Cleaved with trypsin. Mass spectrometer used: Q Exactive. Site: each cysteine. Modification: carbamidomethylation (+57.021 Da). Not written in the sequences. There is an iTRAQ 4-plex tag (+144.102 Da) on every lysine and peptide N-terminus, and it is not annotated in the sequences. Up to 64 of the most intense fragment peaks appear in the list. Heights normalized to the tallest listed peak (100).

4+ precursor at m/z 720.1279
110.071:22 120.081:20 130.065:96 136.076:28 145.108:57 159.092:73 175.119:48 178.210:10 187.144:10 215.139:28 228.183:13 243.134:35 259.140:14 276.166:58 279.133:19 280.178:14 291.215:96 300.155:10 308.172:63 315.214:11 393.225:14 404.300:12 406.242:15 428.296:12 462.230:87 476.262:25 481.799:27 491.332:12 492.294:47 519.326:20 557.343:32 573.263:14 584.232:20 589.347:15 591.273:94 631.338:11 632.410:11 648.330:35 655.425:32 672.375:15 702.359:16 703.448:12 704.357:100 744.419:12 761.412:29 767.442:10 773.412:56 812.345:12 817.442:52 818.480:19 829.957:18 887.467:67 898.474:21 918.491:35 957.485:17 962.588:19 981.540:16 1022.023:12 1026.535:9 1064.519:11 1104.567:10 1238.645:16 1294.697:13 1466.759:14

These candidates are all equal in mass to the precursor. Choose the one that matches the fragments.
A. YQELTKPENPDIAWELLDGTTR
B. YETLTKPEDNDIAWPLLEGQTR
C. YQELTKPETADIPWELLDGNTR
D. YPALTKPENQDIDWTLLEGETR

Select D (YPALTKPENQDIDWTLLEGETR). b and y ions that find a matching peak: 3 for A, 3 for B, 3 for C and 16 for D.

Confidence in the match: firm, 99%
Fragment annotation: immonium Y = 136.076; cleaved tag = 145.108; immonium W = 159.092; y1 = 175.119; int. LT-28 = 187.144; int. LT = 215.139; int. LE = 243.134; y2-17 = 259.140; y2 = 276.166; a1 = 280.178; int. LEG = 300.155; b1 = 308.172; y4 = 462.230; b3 = 476.262; b6(2+) = 481.799; y5-18 = 573.263; int. PENQD = 584.232; b4 = 589.347; y5 = 591.273; int. PALTK = 655.425; y6 = 704.357; b11(2+) = 773.412; y7 = 817.442; b12(2+) = 829.957; b13(2+) = 887.467; y8 = 918.491; b6 = 962.588; b15-18(2+) = 1022.023; y9 = 1104.567